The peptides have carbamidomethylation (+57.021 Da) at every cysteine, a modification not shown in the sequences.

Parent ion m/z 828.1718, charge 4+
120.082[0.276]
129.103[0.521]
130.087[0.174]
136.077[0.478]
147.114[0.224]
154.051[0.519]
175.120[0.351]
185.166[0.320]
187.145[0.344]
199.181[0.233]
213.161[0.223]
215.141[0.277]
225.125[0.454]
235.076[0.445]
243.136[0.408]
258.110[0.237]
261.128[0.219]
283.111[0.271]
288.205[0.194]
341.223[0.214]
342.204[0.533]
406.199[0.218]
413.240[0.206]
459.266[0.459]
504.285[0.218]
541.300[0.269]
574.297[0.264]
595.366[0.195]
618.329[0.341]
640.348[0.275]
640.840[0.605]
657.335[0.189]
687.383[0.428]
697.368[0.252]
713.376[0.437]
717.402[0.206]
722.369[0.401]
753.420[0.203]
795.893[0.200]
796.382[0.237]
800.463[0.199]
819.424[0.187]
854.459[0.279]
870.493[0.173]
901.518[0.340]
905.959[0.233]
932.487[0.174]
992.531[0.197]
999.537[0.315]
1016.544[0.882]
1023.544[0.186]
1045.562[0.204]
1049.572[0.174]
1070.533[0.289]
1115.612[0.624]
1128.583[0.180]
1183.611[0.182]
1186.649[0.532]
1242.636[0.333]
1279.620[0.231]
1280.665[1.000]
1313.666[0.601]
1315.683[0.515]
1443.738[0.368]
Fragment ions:
- 147.114: y1 +K
- 504.285: y4 +PPY
- 618.329: y6 +GG
- 717.402: y7 +V
- 854.459: y8 +H
- 1070.533: y10 +TD
- 1183.611: y11 +I
- 1280.665: y12 +P
- 640.840: y12(2+)
- 1443.738: y13 +Y
- 722.369: y13(2+)
- 795.893: y14(2+) +M[Oxidation]
- 235.076: b2 +SM[Oxidation]
- 129.103: y1-H2O
- 130.087: y1-NH3
- 406.199: internal YEL
- 413.240: internal GELI
- 136.077: immonium Y
Interpretation: SM[Oxidation]YELLKPDGELITLM[Oxidation]YPITDHVGGPPYK
Est. probability: 90%
Modified residues: oxidation on M2 and oxidation on M16
Elemental formula: C151H233N33O46S2
Mass error: +7.0 ppm
Matched intensity: 30%
Bond coverage: 11 of 28
Observed mass: 3308.658 Da

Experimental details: Species: Arabidopsis thaliana. Experimental condition: strain: Col-0; genotype: wild type; material: seedlings (cotyledons); treatment: none (no lincomycin); time: 6 days after sowing; extract: soluble protein fraction. Digest: trypsin. Instrument for these spectra: Q Exactive.